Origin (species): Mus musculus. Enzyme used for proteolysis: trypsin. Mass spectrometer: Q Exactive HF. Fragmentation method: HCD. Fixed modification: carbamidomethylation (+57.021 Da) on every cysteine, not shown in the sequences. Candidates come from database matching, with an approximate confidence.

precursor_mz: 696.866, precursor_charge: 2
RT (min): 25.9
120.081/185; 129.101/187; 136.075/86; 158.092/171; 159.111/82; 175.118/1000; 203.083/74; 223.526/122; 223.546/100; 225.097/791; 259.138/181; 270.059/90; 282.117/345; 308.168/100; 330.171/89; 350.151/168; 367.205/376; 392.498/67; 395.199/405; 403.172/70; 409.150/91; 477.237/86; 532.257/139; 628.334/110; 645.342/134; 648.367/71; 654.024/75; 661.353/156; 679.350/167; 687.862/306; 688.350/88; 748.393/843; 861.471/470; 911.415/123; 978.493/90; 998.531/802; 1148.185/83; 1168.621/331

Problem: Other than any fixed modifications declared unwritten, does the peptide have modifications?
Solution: No, nothing to report.

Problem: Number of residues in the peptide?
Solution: 13 residues.

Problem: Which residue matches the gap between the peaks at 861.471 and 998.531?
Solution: A residue mass of 137.059, that of histidine (H), matches the observed gap of 137.060.

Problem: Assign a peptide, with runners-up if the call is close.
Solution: HSGIHLSSGTLQR
Reliability: confident
Lower-ranked matches: none found

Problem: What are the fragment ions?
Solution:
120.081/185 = ?; 129.101/187 = ?; 136.075/86 = ?; 158.092/171 = y1-NH3; 159.111/82 = ?; 175.118/1000 = y1; 203.083/74 = ?; 223.526/122 = ?; 223.546/100 = ?; 225.097/791 = b2; 259.138/181 = ?; 270.059/90 = ?; 282.117/345 = b3; 308.168/100 = int. GIH; 330.171/89 = ?; 350.151/168 = ?; 367.205/376 = a4; 392.498/67 = ?; 395.199/405 = b4; 403.172/70 = ?; 409.150/91 = ?; 477.237/86 = ?; 532.257/139 = b5; 628.334/110 = y12^2; 645.342/134 = b6; 648.367/71 = ?; 654.024/75 = ?; 661.353/156 = y6; 679.350/167 = ?; 687.862/306 = precursor-H2O^2; 688.350/88 = precursor-NH3^2; 748.393/843 = y7; 861.471/470 = y8; 911.415/123 = ?; 978.493/90 = ?; 998.531/802 = y9; 1148.185/83 = ?; 1168.621/331 = y11

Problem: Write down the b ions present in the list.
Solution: b2, b3, b4, b5 and b6.

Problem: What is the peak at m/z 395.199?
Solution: m/z: 395.199 | Ion: b4 | Description: the first 4 residues (HSGI), charge 1+

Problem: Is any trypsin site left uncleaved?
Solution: Zero missed sites.

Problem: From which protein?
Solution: Mis18-binding protein 1 (Mis18bp1, Q80WQ8), residues 8 to 20.